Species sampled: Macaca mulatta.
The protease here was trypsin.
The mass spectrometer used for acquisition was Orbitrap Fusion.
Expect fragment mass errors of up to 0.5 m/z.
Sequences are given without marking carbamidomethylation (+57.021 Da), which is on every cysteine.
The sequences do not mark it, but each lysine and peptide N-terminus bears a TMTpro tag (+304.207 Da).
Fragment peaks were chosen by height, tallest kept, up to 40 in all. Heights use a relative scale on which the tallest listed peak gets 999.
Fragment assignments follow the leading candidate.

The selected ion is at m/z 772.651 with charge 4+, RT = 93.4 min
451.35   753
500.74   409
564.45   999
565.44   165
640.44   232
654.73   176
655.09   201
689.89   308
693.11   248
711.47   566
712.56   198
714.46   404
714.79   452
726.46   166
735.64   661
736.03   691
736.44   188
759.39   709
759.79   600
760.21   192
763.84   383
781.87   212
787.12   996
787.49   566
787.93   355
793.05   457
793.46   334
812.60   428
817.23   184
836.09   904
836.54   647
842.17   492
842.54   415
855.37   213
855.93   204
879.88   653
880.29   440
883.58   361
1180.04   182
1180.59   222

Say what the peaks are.
451.35 -> y1 | 500.74 -> b6^2 | 564.45 -> y2 | 565.44 -> y2 13C | 640.44 -> b3-NH3 | 654.73 -> b14^3 | 689.89 -> y9^2 | 711.47 -> y3 | 712.56 -> y3 13C | 736.03 -> b16^3 | 763.84 -> y10^2 | 781.87 -> b11^2 | 812.60 -> y4 | 842.17 -> b19^3 | 855.37 -> b12^2 | 879.88 -> b20^3 | 883.58 -> y5 | 1180.04 -> b18-H2O^2

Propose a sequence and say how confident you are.
VRPEVDVMCTAFHDNEATFLK
Certainty: near certain

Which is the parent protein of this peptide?
Albumin (ALB, Q28522), residues 132 to 152; number of other genes with the same peptide: 1.

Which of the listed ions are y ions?
y1, y2, y3, y4, y5, y9 and y10.

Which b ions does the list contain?
b6, b11, b12, b14, b16, b19 and b20.